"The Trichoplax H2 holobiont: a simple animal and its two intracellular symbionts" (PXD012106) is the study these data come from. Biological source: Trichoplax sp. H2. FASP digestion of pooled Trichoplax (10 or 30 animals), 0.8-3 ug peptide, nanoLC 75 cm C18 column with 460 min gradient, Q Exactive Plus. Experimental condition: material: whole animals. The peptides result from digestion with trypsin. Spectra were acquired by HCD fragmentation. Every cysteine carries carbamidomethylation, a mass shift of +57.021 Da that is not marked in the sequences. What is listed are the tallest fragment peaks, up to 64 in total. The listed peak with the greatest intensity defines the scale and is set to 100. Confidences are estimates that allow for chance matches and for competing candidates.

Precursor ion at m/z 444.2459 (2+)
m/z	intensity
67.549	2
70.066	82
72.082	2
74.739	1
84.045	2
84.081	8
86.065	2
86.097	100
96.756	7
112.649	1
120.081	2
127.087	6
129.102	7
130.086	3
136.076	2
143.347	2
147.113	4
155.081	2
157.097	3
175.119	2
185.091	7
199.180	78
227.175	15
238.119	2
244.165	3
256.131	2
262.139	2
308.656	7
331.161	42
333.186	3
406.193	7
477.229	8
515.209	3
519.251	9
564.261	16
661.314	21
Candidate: LIPSAGSDK, 99%
Modified residues: none
Calculated mass: 886.4760 Da
Error: +1.4 ppm
Share of listed intensity explained: 88%
Bonds covered: 6 of 8
Protein match: RanBD1 domain-containing protein (TRIADDRAFT_6846, B3RJL7)
Neutral mass: 886.477 Da
Order taken from the database: G6-S7
Fragment ions: {"70.066": "P immonium", "84.081": "K-NH3 immonium", "86.097": "L/I immonium", "129.102": "y1-H2O", "130.086": "y1-NH3", "147.113": "y1", "157.097": "PS-CO internal", "185.091": "PS internal", "199.180": "a2", "227.175": "b2", "238.119": "PSA-H2O internal", "256.131": "PSA internal", "262.139": "y2", "331.161": "y7^2", "406.193": "y4", "477.229": "y5", "515.209": "PSAGSD internal", "564.261": "y6", "661.314": "y7"}